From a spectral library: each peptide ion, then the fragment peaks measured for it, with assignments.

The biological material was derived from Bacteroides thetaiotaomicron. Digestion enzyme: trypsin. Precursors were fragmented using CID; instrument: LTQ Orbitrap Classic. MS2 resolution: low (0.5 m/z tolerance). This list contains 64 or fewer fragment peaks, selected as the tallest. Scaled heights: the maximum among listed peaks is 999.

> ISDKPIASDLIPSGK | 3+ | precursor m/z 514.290
166.09,37
201.12,61 [b2+]
281.23,45
349.34,33
363.37,51 [b7++]
370.29,48 [y4-H2O+]
388.31,999 [y4+]
389.32,88 [y4+ isotope]
406.83,31 [b8++]
408.75,109 [y8++]
429.36,29
430.92,66
444.28,55
455.35,81 [b9-H2O++]
462.33,231
463.49,89
464.38,260 [b9++]
465.08,30
495.47,31
496.46,26
497.64,34
498.46,40
500.06,36
501.40,497 [y5+]
502.54,186 [y5+ isotope]
504.55,293
505.54,53
506.93,84
520.96,122 [b10++]
541.36,34 [b5+]
546.10,31
554.44,69
563.53,100
564.34,146
565.36,58
568.35,175 [b11-H2O++]
569.07,41
577.55,321 [b11++]
612.48,40
613.55,41 [y12++]
614.48,212 [y6+]
630.36,52
653.07,28
654.43,76 [b6+]
662.09,136 [y13-H2O++]
671.06,610 [y13++]
705.59,154 [y14-H2O++]
710.36,71
714.60,541 [y14++]
719.55,157
725.46,160 [b7+]
726.55,31 [b7+ isotope]
729.46,83 [y7+]
745.42,89
746.54,32
812.53,74 [b8+]
816.47,61 [y8+]
860.48,157
861.47,86
927.51,131 [b9+]
928.49,31 [b9+ isotope]
1022.59,32 [b10-H2O+]
1040.54,170 [b10+]
1041.57,40 [b10+ isotope]
Estimated probability: 99%